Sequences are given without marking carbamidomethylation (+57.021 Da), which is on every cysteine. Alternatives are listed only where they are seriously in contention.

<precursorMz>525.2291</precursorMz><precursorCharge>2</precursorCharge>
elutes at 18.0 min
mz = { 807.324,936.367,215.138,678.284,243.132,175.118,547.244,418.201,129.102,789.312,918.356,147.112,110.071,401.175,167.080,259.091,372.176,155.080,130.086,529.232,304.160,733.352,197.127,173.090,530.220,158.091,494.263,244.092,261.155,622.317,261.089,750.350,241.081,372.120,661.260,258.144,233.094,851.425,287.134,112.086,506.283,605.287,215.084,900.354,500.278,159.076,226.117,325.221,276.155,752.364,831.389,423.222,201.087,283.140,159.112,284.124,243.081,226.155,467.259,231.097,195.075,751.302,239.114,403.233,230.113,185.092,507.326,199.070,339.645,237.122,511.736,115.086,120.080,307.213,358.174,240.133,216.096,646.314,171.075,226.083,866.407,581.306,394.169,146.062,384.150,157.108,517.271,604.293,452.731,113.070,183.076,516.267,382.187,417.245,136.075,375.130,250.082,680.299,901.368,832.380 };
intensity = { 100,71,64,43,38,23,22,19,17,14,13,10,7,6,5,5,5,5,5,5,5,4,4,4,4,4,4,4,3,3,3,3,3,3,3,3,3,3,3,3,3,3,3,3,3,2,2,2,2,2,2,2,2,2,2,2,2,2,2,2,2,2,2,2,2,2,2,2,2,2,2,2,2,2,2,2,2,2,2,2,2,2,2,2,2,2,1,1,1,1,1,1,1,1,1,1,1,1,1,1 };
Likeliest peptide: IEEMENER
Certainty: near certain
Mods: none
Elemental formula: C41H68N12O18S
Calculated mass: 1048.4495 Da
Source protein: Structural maintenance of chromosomes protein 5 (SMC5, Q8IY18)
Protein positions: 310-317
Stretches of unproven order: none
Peak labels: 175.118: y1; 304.160: y2; 418.201: y3; 547.244: y4; 678.284: y5; 339.645: y5^2; 807.324: y6; 936.367: y7; 243.132: b2; 372.176: b3; 157.108: y1-H2O; 158.091: y1-NH3; 287.134: y2-NH3; 401.175: y3-NH3; 529.232: y4-H2O; 530.220: y4-NH3; 661.260: y5-NH3; 789.312: y6-H2O; 918.356: y7-H2O; 215.138: a2; 216.096: int EN-CO; 226.083: int EN-H2O; 231.097: int EE-CO; 233.094: int EM-CO; 241.081: int EE-H2O; 244.092: int EN; 259.091: int EE; 261.089: int EM; 375.130: int MEN; 112.086: imm R-NH3

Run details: The sample was sourced from Homo sapiens. The study looks for interaction partners that may mediate oncogenesis driven by the FGFR3-TACC3 fusion in lung cancer. FLAG immunoprecipitates from A549 cells expressing FGFR3 or one of two FGFR3-TACC3 fusion variants (FTS, FTL) were analysed by label-free quantitative proteomics. Sample details: strain: A549; material: cell lysate immunoprecipitate; extract: anti-FLAG immunoprecipitation. Protease for the digest: trypsin. The peptide ions were fragmented by HCD; the mass spectrometer was Orbitrap Exploris 480.